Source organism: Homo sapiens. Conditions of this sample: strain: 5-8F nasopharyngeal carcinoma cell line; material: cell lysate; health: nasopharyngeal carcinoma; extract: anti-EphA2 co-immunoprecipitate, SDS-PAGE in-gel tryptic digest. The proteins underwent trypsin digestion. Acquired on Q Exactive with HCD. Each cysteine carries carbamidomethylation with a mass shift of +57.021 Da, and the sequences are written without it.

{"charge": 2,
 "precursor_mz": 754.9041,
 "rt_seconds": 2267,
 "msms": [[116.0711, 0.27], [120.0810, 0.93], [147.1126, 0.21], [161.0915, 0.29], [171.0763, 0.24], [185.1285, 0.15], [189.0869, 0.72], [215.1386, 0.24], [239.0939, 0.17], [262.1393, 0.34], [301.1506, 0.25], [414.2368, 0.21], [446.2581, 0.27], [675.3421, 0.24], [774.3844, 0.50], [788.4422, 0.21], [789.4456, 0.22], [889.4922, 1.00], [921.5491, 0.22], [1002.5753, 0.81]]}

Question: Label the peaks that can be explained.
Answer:
- y8, 889.49
- immonium F, 120.08
- y9, 1002.58
- b2, 189.09
- y2, 262.14
- a2, 161.09
- y4, 446.26
- int TQA, 301.15
- b2-H2O, 171.08
- int LT, 215.14
- y7 13C, 789.45
- y7, 788.44
- y1, 147.11
- int AI, 185.13

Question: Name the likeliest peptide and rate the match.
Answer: STGNFLTLTQAIDK, 99%